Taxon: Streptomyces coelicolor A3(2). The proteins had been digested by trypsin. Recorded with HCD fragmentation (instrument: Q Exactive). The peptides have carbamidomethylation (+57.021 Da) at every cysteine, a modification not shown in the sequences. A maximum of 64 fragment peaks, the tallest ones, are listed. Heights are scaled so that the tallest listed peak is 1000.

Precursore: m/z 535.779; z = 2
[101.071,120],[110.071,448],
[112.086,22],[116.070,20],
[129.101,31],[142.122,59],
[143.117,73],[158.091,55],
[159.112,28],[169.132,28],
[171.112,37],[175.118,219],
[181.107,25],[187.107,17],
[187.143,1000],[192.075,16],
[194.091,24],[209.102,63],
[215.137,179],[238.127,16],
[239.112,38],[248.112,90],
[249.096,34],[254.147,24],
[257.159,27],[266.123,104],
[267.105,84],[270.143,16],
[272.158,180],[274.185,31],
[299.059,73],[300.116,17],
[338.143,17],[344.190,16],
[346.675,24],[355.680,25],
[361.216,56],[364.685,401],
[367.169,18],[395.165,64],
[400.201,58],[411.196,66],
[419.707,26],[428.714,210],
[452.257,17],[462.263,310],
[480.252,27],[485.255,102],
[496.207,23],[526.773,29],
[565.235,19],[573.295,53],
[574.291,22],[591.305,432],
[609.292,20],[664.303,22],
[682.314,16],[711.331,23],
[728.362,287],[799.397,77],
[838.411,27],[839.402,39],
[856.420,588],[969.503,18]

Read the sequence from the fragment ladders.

The neutral mass is 1069.543 Da for the 2+ precursor at m/z 535.779.

The y ladder begins at 19.018 (water plus a proton) and is read from the C-terminus:
y1 175.118: +156.100 = R
y2 274.185: +99.067 = V
y3 361.216: +87.031 = S
y4 462.263: +101.047 = T
y5 591.305: +129.042 = E
y6 728.362: +137.057 = H
y7 799.397: +71.035 = A
y8 856.420: +57.023 = G
y9 969.503: +113.083 = L/I
MH+ exceeds the last y ion by 101.05, corresponding to T

b ladder, starting at 1.007 for a proton, read from the N-terminus:
b2 215.137: +214.130 = tentatively L/I + T, order unknown
b3 272.158: +57.021 = G
b5 480.252: +208.094 = tentatively A + H, order unknown
b6 609.292: +129.040 = E

The peptide matched here is TLGAHETSVR; its mass is calculated as 1069.552 Da. Telling L from I takes more than these masses.

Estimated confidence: confident
Fragment annotation:
* 110.071 = H immonium
* 112.086 = R-NH3 immonium
* 143.117 = internal LG-CO
* 158.091 = y1-NH3
* 159.112 = internal SV-CO
* 171.112 = internal LG
* 175.118 = y1
* 181.107 = internal AH-CO
* 187.107 = internal SV
* 187.143 = a2
* 209.102 = internal AH
* 215.137 = b2
* 239.112 = internal HE-CO
* 249.096 = internal HE-H2O
* 254.147 = b3-H2O
* 257.159 = y2-NH3
* 266.123 = internal GAH
* 267.105 = internal HE
* 272.158 = b3
* 274.185 = y2
* 338.143 = internal AHE
* 344.190 = y3-NH3
* 361.216 = y3
* 364.685 = y6²⁺
* 395.165 = internal GAHE
* 400.201 = y7²⁺
* 419.707 = y8-H2O²⁺
* 428.714 = y8²⁺
* 452.257 = a5
* 462.263 = y4
* 480.252 = b5
* 485.255 = y9²⁺
* 526.773 = precursor-H2O²⁺
* 573.295 = y5-H2O
* 591.305 = y5
* 609.292 = b6
* 711.331 = y6-NH3
* 728.362 = y6
* 799.397 = y7
* 838.411 = y8-H2O
* 856.420 = y8
* 969.503 = y9